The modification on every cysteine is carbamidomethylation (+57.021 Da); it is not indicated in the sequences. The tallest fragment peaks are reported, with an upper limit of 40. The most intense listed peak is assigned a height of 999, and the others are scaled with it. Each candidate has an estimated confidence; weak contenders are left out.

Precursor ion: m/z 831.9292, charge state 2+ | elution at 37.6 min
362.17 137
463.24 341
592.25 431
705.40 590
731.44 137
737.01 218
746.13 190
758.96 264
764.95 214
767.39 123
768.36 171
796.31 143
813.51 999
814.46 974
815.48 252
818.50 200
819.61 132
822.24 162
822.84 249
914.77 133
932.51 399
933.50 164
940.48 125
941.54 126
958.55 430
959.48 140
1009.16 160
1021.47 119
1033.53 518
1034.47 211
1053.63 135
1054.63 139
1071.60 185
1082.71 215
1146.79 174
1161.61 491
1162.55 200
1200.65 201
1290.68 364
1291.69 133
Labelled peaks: 362.17 = y3 | 463.24 = y4 | 592.25 = y5 | 705.40 = y6 | 818.50 = y7 | 932.51 = y8 | 1033.53 = y9 | 1161.61 = y10 | 1290.68 = y11 | 746.13 = y13^2 | 731.44 = b7 | 958.55 = b9 | 1071.60 = b10 | 1200.65 = b11 | 737.01 = y13-H2O^2 | 940.48 = b9-H2O | 941.54 = b9-NH3 | 1053.63 = b10-H2O | 1054.63 = b10-NH3 | 822.84 = p-H2O^2 | 819.61 = y7 iso1 | 933.50 = y8 iso1 | 959.48 = b9 iso1 | 1034.47 = y9 iso1 | 1162.55 = y10 iso1 | 1291.69 = y11 iso1
First choice: ATSLEQTNILETSQK (firm)
Modified residues: none
Chemical formula: C69H119N19O28
Theoretical neutral mass: 1661.8472 Da
Share of listed intensity explained: 62%
Protein's organism: Chlamydomonas reinhardtii
Observed mass: 1661.844 Da

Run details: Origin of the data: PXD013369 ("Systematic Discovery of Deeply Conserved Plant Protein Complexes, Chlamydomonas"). Sampled organism(s): Chlamydomonas reinhardtii. Sample details: run type: fraction series; material: whole cells; fraction: 50. Cleaved with trypsin. The fragmentation method was CID. Fragments were measured at unit resolution, so match them within 0.5 m/z.